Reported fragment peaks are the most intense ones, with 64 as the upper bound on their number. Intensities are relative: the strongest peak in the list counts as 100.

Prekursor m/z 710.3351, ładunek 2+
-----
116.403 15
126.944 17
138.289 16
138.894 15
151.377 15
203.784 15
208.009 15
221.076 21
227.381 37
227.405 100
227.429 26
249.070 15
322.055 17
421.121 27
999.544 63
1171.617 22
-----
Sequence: VC[Methylthio]GDPEVTVDALR - 0.60; or another sequence or form - 0.40
Neutral mass: 1418.656 Da
Peak annotations:
  221.076 a2
  249.070 b2
  322.055 int(C[Methylthio]GD)
  421.121 b4
  999.544 y9
  1171.617 y11

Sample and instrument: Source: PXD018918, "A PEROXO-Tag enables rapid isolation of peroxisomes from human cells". Source species: Homo sapiens. Recorded for this sample: strain: HEK293T; material: whole-cell lysate; extract: none (whole-cell digest); pool: Control-PEROXO and HA-PEROXO cells combined, high pH fractionated. The peptides result from digestion with trypsin. What were the spectra measured on? Q Exactive HF-X.